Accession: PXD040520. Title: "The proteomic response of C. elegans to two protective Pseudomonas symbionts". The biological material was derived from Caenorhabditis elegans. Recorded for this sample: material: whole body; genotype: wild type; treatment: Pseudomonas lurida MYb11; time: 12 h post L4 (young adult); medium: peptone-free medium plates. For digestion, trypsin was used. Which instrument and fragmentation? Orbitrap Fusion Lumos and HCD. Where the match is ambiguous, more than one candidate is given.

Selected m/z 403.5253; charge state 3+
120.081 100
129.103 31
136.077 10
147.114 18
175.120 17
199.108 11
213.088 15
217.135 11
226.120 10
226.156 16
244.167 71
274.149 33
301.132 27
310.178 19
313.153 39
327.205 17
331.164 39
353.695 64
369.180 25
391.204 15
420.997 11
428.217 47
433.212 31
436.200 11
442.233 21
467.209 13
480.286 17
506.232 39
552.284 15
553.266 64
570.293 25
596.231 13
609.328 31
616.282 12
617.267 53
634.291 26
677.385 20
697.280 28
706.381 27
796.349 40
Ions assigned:
120.081,F immonium
129.103,y1-H2O
147.114,y1
199.108,b2-NH3
213.088,int DP
226.156,y2-H2O
244.167,y2
313.153,b3-H2O
327.205,y3-CH4SO
331.164,b3
391.204,y3
428.217,b4
442.233,y4-CH4SO
506.232,y4
570.293,y5-CH4SO
616.282,y5-H2O
617.267,y5-NH3
634.291,y5
Candidate: SKDPFQDM[Oxidation]PK
Confidence in the match: almost certain, 99%
Modifications: oxidation on M8
Elemental formula: C52H81N13O18S
Monoisotopic mass: 1207.5543 Da
Precursor error: -0.2 ppm
Source protein: Probable elongation factor 1-gamma (eef-1G, P54412)
Location: 239-248
Neutral mass: 1207.554 Da
Residues the ladder does not order: S1-D3